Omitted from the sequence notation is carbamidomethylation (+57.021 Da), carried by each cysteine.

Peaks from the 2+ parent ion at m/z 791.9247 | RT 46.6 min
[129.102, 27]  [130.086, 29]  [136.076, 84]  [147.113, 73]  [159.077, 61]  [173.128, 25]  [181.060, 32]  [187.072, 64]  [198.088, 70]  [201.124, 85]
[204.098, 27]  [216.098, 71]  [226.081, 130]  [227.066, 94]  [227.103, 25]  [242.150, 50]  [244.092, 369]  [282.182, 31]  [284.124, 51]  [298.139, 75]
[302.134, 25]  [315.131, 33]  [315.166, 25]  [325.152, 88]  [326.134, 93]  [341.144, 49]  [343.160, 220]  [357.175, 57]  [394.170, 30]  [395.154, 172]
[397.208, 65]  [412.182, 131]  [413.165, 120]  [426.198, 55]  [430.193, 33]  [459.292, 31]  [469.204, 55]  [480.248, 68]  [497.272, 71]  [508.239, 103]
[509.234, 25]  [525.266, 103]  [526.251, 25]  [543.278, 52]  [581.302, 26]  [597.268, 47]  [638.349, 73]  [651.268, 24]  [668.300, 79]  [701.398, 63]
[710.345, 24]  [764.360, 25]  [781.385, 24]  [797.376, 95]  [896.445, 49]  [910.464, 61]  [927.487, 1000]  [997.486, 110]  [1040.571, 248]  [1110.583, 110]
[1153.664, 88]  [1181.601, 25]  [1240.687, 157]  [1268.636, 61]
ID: QDVSLLPENQQALK - secure, 99%
Mass error: -0.9 ppm
Cleavages seen: 8 of 13
Species: Escherichia coli
Stretches of unproven order: Q1-D2, P7-E8, N9-Q10, Q11-L13
Ions assigned: 927.487 (y8), 244.092 (b2), 1040.571 (y9), 343.160 (b3), 1240.687 (y11), 412.182 (b4-H2O), 226.081 (b2-H2O), 413.165 (b4-NH3), 525.266 (b5-H2O), 227.066 (b2-NH3), 326.134 (b3-NH3), 1153.664 (y10), 325.152 (b3-H2O), 201.124 (int. SL), 668.300 (int. PENQQA), 147.113 (y1), 638.349 (b6-H2O), 216.098 (a2), 701.398 (y6), 910.464 (y8-NH3), 469.204 (int. PENQ), 543.278 (b5), 284.124 (int. DVS-H2O), 341.144 (int. PEN), 430.193 (b4), 459.292 (y4), 130.086 (y1-NH3), 129.102 (y1-H2O), 173.128 (int. SL-CO), 526.251 (b5-NH3), 302.134 (int. DVS), 315.166 (a3), 227.103 (int. PE)
Probable second peptide in the scan: DAQSALTVSETTFGR, charge 2, m/z 791.89; its peaks: 187.072 (b2), 315.131 (b3), 581.302 (y5), 710.345 (y6), 797.376 (y7), 896.445 (y8), 1110.583 (y10)

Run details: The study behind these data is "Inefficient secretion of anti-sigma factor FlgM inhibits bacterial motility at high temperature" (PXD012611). organism=Escherichia coli. Conditions of this sample: run type: fraction series; material: cells; pool: peptides of all growth temperatures (37°C and 42°C); extract: high pH reversed-phase peptide fraction. The peptides come from proteins digested with trypsin. Data acquired on Q Exactive.